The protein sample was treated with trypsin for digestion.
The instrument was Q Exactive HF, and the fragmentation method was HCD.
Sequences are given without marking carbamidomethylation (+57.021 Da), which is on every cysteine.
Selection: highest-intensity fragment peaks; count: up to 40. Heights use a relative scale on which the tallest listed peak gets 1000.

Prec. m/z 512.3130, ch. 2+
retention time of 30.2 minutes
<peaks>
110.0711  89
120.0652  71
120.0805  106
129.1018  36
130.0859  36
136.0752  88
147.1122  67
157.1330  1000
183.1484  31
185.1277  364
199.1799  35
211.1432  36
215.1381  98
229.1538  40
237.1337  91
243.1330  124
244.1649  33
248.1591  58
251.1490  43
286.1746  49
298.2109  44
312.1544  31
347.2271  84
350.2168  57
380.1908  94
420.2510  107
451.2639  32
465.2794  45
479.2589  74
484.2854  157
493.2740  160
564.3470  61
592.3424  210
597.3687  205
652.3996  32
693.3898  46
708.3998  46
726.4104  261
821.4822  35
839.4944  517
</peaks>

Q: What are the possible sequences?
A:
1) AILEIHVTK, probability 0.99

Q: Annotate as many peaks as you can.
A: {"157.1330": "a2", "839.4944": "y7", "185.1277": "b2", "726.4104": "y6", "597.3687": "y5", "493.2740": "internal LEIH", "484.2854": "y4", "243.1330": "internal LE", "420.2510": "y7^2", "215.1381": "internal LE-28", "380.1908": "internal EIH", "237.1337": "internal HV", "110.0711": "imm. H", "347.2271": "y3", "479.2589": "internal EIHV", "147.1122": "y1", "248.1591": "y2", "350.2168": "internal IHV", "708.3998": "y6-18", "298.2109": "b3", "251.1490": "internal IH", "130.0859": "y1-17", "129.1018": "y1-18", "821.4822": "y7-18", "451.2639": "internal IHVT"}

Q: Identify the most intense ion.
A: For m/z 157.1330, the assignment is a2: the first 2 residues (AI), charge 1+, minus CO.

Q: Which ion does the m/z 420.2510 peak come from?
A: m/z: 420.2510 | Ion: y7^2 | Description: the last 7 residues (LEIHVTK), charge 2+

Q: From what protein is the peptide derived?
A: DELTA-actitoxin-Afr1a (B9W5G6), residues 170 to 178; the same sequence is also encoded elsewhere (other genes: 2).